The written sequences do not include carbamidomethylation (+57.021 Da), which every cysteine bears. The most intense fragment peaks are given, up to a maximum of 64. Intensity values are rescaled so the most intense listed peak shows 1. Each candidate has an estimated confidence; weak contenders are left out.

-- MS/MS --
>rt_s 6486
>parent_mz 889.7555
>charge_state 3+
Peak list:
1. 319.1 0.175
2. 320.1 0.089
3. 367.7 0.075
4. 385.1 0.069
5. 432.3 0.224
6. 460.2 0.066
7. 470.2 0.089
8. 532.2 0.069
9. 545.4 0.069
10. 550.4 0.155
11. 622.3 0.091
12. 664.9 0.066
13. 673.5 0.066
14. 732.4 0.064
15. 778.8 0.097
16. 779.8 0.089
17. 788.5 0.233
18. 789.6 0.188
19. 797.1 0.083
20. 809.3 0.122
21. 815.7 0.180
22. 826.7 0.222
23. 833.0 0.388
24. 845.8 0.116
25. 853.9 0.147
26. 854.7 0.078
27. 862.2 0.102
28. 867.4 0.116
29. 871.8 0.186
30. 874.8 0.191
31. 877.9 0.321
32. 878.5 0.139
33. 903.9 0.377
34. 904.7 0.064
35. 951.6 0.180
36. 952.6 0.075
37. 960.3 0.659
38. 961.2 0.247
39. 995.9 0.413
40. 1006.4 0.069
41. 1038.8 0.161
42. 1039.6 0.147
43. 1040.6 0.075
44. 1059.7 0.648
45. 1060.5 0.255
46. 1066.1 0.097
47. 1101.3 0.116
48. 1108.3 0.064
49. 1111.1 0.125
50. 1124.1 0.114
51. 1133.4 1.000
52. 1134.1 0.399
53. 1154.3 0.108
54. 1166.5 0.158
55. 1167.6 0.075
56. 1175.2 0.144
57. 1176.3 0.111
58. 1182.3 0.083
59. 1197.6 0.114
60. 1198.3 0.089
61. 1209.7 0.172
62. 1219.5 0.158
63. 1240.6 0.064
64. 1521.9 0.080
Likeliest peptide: GDTEFQALVEFIEGASYDQLISGR and a sodium ion in place of a proton (+21.982 Da), position not fixed by the fragments
Confidence in the match: high
Also possible: nothing close
Organism: Trypanosoma brucei; Neutral mass: 2666.245 Da
Annotated peaks: y3 +SGR (319.1) | y4 +I (432.3) | y5 +L (545.4) | y6 +Q (673.5) | y7 +D (788.5) | y8 +Y (951.6) | y9 +S (1038.8) | y15²⁺ (853.9) | y16²⁺ +V (903.9) | y17²⁺ +L (960.3) | y18²⁺ +A (995.9) | y19²⁺ +Q (1059.7) | y20²⁺ +F (1133.4) | y21²⁺ +E (1197.6) | b5 (550.4) | b8 +QAL (862.2) | b15²⁺ (815.7) | b21²⁺ (1175.2) | y20-H2O²⁺ (1124.1) | b4-H2O (385.1) | b5-H2O (532.2) | b7-NH3 (732.4) | b11-H2O (1219.5) | y11 or b21-H2O²⁺ (1166.5) | b22-H2O²⁺ or a11 (1209.7) | y8 M+1 (952.6)

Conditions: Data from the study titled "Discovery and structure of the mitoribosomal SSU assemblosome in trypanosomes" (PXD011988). Source organism: Trypanosoma brucei brucei TREU927. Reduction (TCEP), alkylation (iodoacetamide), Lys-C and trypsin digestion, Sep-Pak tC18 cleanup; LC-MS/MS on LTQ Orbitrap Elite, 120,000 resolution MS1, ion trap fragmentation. Conditions of this sample: strain: TREU927; material: affinity-purified mitoribosomal small subunit assembly intermediate. Proteolysis was carried out with trypsin. Instrument used: LTQ Orbitrap Elite. Fragments were measured at unit resolution, so match them within 0.5 m/z.